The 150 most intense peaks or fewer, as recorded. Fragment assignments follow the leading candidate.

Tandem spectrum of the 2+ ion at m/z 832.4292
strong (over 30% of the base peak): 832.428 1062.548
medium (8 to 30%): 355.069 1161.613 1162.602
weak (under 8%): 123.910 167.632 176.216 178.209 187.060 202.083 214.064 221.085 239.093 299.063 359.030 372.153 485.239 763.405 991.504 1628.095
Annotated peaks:
  763.405 y7+
  991.504 y9+
  1062.548 y10+
  1161.613 y11+
  202.083 b2+
  372.153 b4-H2O+
  485.239 b5-H2O+
  832.428 prec++
Rank 1: SNTSLVAEVTSTTTPR (very likely, 90%)
Modifications: none; Mass error: +0.8 ppm; Bonds covered: 5 of 15; Precursor neutral mass: 1662.844 Da; Order taken from the database: S1-N2, T3-L5, E8-V9, T10-R16

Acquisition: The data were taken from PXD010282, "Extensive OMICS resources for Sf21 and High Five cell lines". Species in the dataset: Spodoptera frugiperda and Trichoplusia ni. Conditions of this sample: strain: High Five; material: cells; extract: tryptic peptides, high pH reversed-phase prefractionated; method: MaxQuant Andromeda peak list, HCD FTMS. Protease: trypsin. Fragment peaks have been charge-reduced to 1+ wherever their charge could be determined.